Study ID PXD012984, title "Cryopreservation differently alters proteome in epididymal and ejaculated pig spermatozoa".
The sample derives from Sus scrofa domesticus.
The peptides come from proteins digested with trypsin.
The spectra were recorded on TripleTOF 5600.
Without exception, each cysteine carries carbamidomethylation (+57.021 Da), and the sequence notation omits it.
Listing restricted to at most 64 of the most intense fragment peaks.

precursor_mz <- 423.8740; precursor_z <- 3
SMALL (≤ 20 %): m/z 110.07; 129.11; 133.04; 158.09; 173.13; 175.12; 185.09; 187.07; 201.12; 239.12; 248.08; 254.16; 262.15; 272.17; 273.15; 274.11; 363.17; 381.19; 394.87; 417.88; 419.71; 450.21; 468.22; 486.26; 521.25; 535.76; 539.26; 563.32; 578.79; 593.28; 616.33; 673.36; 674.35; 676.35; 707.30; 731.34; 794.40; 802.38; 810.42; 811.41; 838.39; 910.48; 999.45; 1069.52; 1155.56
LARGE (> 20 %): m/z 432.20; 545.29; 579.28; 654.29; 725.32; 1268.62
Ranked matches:
1) HTAASADALCPR, 0.90
Modified residues: only the fixed ones
Elemental formula: C51H84N18O18S
Monoisotopic mass: 1268.5932 Da
Intensity explained: 64%
Bond coverage: 9 of 11
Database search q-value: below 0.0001
Source protein: Isoleucine--tRNA ligase, mitochondrial (IARS2, A0A0B8RZH4)
Species: Sus scrofa
Precursor neutral mass: 1268.600 Da
Order not shown by the fragments: H1-T2
Ions assigned: 110.07 -> H immonium; 133.04 -> C(cam) immonium; 158.09 -> y1-NH3+; 175.12 -> y1+; 187.07 -> internal AD; 239.12 -> b2+; 272.17 -> y2+; 273.15 -> y4++; 274.11 -> internal SAD; 363.17 -> b4-H2O+; 381.19 -> b4+; 417.88 -> parent-H2O+++; 419.71 -> b9++; 432.20 -> y3+; 450.21 -> b5-H2O+; 468.22 -> b5+; 521.25 -> b6-H2O+; 539.26 -> b6+; 545.29 -> y4+; 616.33 -> y5+; 654.29 -> b7+; 707.30 -> b8-H2O+; 725.32 -> b8+; 731.34 -> y6+; 802.38 -> y7+; 838.39 -> b9+